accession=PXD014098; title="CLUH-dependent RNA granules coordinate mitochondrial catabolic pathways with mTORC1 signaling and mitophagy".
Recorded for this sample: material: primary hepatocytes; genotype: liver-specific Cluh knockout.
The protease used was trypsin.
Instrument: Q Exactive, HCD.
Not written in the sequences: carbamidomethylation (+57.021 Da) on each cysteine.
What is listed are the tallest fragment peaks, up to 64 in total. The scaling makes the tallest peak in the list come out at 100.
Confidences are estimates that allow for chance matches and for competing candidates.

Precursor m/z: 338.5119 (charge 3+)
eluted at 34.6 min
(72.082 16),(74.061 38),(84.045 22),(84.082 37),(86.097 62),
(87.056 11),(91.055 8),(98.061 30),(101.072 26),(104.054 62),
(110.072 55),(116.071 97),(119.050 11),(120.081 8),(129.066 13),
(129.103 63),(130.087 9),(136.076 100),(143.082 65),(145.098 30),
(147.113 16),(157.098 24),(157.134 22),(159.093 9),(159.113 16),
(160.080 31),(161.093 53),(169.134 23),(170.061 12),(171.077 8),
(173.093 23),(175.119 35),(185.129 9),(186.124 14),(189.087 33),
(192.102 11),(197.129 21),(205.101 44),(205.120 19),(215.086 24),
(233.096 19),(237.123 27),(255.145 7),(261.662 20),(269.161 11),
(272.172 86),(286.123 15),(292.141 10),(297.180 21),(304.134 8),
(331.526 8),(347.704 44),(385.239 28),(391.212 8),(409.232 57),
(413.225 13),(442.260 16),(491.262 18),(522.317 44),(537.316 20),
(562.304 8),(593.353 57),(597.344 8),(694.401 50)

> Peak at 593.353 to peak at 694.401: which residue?
The gap is 101.048, which matches threonine (T), residue mass 101.048.

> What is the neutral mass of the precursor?
1012.514 Da, calculated as (m/z − 1.00728) × 3.

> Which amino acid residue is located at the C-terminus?
Arginine, symbol R.

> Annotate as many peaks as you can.
ion	m/z
y1 +R	175.119
y2 +P	272.172
y3 +H	409.232
y3 2+	205.120
y4 +L	522.317
y4 2+	261.662
y5 +A	593.353
y5 2+	297.180
y6 +T	694.401
y6 2+	347.704
y7 2+ +M	413.225
b2 +ST	189.087
y2-NH3	255.145
b2-H2O	171.077
a2	161.093
internal TA-CO	145.098
internal AL-CO	157.134
internal TA	173.093
internal AL	185.129
internal TM-CO	205.101
internal TM-H2O	215.086
internal TM	233.096
internal MTA-H2O	286.123
internal MTA	304.134
T immonium	74.061
L/I immonium	86.097
M immonium	104.054
H immonium	110.072

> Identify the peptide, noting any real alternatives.
STMTALHPR
Est. probability: 99%
Alternative assignments: -

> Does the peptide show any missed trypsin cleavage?
No missed sites.